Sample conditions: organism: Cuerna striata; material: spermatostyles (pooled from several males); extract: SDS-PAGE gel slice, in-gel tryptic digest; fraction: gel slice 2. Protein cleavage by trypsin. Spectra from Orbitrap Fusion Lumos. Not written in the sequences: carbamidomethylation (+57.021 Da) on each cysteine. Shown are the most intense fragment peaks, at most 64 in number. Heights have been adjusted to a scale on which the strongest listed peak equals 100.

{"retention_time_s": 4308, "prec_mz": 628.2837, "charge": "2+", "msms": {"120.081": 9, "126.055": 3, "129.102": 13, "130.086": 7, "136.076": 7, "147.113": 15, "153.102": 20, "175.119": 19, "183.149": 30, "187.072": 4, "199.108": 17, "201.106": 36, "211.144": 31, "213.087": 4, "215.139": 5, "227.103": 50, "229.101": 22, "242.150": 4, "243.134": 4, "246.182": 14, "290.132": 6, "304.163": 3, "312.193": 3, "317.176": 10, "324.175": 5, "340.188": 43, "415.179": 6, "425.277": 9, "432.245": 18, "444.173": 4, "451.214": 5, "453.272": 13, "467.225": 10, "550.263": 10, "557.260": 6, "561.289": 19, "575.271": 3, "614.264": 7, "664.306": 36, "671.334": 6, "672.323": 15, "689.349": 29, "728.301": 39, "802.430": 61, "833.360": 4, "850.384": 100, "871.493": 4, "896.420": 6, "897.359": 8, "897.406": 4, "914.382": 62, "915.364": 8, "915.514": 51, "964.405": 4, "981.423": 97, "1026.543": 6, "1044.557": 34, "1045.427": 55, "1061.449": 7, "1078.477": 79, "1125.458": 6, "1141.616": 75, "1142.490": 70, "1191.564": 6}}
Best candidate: LPMWNM[Oxidation]YER [almost certain]
Precursor mass error: +0.2 ppm
Intensity explained: 50%
Bond coverage: 8 of 8
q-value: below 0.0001
Protein match: Cytosol aminopeptidase (g.22067, A0A1B6F8M8)
Location: 452-460
Neutral mass: 1254.553 Da
Stretches of unproven order: none
Fragment ions: immonium Y at 136.076; y1 at 175.119; a2 at 183.149; b2 at 211.144; y2 at 304.163; b3-H2O at 324.175; internal PMW at 415.179; y3 at 467.225; y4-CH4SO at 550.263; y4 at 614.264; y5-CH4SO at 664.306; y5 at 728.301; y6-CH4SO at 850.384; y6-NH3 at 897.359; y6 at 914.382; y7-CH4SO at 981.423; y7 at 1045.427; y8-CH4SO at 1078.477; y8-NH3 at 1125.458; y8 at 1142.490
Probable co-eluting peptide: LPEILQEGEVK (2+), giving y1 at 147.113; y2 at 246.182; b3 at 340.188; y4 at 432.245; b4 at 453.272; y5 at 561.289; y6 at 689.349; y7 at 802.430; y8 at 915.514; y9 at 1044.557; y10 at 1141.616